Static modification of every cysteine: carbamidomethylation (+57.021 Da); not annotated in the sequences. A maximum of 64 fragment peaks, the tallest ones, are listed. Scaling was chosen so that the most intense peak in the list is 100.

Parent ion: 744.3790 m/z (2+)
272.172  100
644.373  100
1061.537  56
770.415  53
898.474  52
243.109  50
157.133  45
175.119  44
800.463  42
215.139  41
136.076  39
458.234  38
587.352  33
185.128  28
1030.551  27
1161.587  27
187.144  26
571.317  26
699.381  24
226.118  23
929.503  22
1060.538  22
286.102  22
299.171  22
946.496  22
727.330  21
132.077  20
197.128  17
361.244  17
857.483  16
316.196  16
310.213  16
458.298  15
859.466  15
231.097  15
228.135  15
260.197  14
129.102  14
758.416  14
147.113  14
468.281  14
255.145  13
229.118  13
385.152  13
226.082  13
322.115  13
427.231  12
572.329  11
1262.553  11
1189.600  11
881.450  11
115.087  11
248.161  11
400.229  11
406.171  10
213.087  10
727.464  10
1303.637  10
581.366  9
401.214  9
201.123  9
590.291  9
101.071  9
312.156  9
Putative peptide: ALNQYQAQLGEPR (prob. 90%)
Chemical formula: C64H102N20O21
Share of listed intensity explained: 46%
Backbone bonds with an ion: 11 of 12
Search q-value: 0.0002
Species: Homo sapiens
Neutral mass: 1486.743 Da
Residues the ladder does not order: A1-L2
Fragment annotation:
272.172  100 = y2
644.373  100 = none
1061.537  56 = y9
770.415  53 = y7
898.474  52 = y8
243.109  50 = int NQ
157.133  45 = a2
175.119  44 = y1
800.463  42 = none
215.139  41 = none
136.076  39 = Y immonium
458.234  38 = y4
587.352  33 = none
185.128  28 = b2
1030.551  27 = none
1161.587  27 = none
187.144  26 = none
571.317  26 = y5
699.381  24 = y6
226.118  23 = none
929.503  22 = none
1060.538  22 = none
286.102  22 = none
299.171  22 = b3
946.496  22 = none
727.330  21 = none
132.077  20 = none
197.128  17 = none
361.244  17 = none
857.483  16 = none
316.196  16 = none
310.213  16 = none
458.298  15 = none
859.466  15 = none
231.097  15 = none
228.135  15 = int LN
260.197  14 = none
129.102  14 = none
758.416  14 = none
147.113  14 = none
468.281  14 = none
255.145  13 = y2-NH3
229.118  13 = none
385.152  13 = none
226.082  13 = none
322.115  13 = none
427.231  12 = b4
572.329  11 = none
1262.553  11 = none
1189.600  11 = y10
881.450  11 = y8-NH3
115.087  11 = none
248.161  11 = none
400.229  11 = none
406.171  10 = int NQY
213.087  10 = none
727.464  10 = none
1303.637  10 = y11
581.366  9 = none
401.214  9 = y3
201.123  9 = none
590.291  9 = b5
101.071  9 = Q immonium
312.156  9 = none

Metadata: The sample was obtained from Homo sapiens. Sample details: strain: HEK293T; material: cell lysate; extract: anti-FLAG immunoprecipitate, 3×FLAG peptide eluate; time: 48 h after transfection. Cleavage enzyme: trypsin. Fragmentation was carried out by HCD, with Q Exactive HF as the instrument.